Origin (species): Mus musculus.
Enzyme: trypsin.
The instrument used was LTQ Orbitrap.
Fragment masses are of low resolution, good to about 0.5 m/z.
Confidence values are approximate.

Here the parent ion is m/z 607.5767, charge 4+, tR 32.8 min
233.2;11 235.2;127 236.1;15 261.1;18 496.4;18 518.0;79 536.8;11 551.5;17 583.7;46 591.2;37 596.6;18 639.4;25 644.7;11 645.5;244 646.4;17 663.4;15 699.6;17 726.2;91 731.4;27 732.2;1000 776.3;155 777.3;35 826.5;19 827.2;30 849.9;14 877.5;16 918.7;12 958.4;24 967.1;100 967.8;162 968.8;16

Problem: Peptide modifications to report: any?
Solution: Nope.

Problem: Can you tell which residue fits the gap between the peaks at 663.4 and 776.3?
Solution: Difference 112.9, in line with leucine or isoleucine (L/I) (residue mass 113.1).

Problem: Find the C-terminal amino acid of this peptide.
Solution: R = arginine.

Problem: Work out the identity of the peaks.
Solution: y13+++ (518.0), y19+++ (732.2), b2 (235.2), b6 (663.4), b7 (776.3), b8 (877.5), y17+++ or b6-H2O (645.5), y19-NH3+++ or y19-H2O+++ (726.2), b7 13C (777.3)

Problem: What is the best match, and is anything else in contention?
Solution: PHPYPALTPEQKKELSDIAHR
Probability: 99%